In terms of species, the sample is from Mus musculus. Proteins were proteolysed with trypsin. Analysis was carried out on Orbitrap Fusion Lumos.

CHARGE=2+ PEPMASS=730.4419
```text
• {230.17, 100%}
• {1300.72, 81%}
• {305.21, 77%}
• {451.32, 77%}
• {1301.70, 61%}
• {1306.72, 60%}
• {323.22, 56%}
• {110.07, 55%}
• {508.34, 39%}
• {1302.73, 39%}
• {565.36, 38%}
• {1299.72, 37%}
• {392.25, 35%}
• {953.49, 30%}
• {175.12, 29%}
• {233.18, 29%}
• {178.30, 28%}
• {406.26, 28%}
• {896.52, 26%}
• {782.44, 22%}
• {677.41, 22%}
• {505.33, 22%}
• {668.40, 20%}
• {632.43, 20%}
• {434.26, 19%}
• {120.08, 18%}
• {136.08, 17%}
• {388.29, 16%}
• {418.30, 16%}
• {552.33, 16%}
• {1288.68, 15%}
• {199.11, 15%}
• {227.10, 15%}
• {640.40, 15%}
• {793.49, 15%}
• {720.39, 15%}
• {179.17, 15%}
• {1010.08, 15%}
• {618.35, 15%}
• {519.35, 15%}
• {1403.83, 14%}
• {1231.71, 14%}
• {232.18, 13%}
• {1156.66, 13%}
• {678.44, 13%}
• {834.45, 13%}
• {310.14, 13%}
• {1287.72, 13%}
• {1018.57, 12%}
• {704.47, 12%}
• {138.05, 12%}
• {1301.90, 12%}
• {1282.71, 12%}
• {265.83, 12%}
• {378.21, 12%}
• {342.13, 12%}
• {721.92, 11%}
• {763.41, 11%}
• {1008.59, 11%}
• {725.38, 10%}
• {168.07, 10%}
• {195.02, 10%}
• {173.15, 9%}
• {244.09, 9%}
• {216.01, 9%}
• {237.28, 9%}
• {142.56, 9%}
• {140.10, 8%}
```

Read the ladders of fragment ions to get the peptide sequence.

The neutral mass of the precursor (m/z 730.4419, 2+) is 1458.869 Da.

y series from the C-terminal end, starting value H2O + H+ (19.018):
y1 451.32: +432.30 = K(+304.21)
y2 508.34: +57.02 = G
y3 565.36: +57.02 = G
y4 678.44: +113.08 = L/I
Whole peptide (MH+) minus the last y ion: 781.44 = a gap (residues unknown)

b series, reading in from the N-terminus, initial value a proton (1.007):
b1 392.25: +391.24 = S with the terminal +304.21
b2 505.33: +113.08 = L/I
b3 668.40: +163.07 = Y
b4 782.44: +114.04 = N

(+304.21)-SLYNLGGK(+304.21) is the matched peptide, and its calculated mass is 1458.869 Da. The steps do not tell L from I, so the letters chosen there are not shown by the ladders.

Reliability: 99%
Labelled peaks: 305.21 = cleaved tag | 451.32 = y1 | 508.34 = y2 | 565.36 = y3 | 392.25 = b1 | 782.44 = b4 | 505.33 = b2 | 668.40 = b3 | 136.08 = immonium Y | 640.40 = a3 | 678.44 = y4 | 721.92 = parent-NH3++